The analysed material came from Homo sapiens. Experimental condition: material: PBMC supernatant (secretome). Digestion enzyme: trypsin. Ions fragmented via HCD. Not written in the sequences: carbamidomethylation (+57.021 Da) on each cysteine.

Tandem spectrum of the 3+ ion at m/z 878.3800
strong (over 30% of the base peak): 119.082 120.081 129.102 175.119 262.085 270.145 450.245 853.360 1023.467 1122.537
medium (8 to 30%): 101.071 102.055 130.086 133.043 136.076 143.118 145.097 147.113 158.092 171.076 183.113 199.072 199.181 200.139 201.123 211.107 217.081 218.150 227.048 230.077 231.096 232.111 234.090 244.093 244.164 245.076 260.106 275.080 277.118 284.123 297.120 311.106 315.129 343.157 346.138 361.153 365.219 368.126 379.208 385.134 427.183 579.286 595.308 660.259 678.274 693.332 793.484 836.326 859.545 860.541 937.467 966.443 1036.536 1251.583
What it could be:
- ESFEGQMTEDNIEVGICNEAGFR via the M+1 peak | 75%
- ESFEGQMTEDN(deam)IEVGICNEAGFR | 15%
Either deamidation, or the instrument picked a heavier isotope.
Source protein: Proteasome subunit alpha type-2 (PSMA2, P25787)
Location: 197-219
Taxon: Homo sapiens
Interpreted peaks, assuming the first: 175.12 y1, 379.21 y3, 450.25 y4, 579.29 y5, 693.33 y6, 853.36 y7, 427.18 y7^2, 966.44 y8, 1023.47 y9, 1122.54 y10, 1251.58 y11, 217.08 b2, 678.27 b6, 158.09 y1-NH3, 836.33 y7-NH3, 199.07 b2-H2O, 346.14 b3-H2O, 660.26 b6-H2O, 102.06 a1, 230.08 int DN, 231.10 int TE, 232.11 int QM-CO, 244.09 int NE, 245.08 int ED, 260.11 int QM, 275.08 int CN, 277.12 int FE, 297.12 int EGQ-H2O, 315.13 int EGQ, 361.15 int QMT, 101.07 imm(Q), 120.08 imm(F), 133.04 imm(C(cam))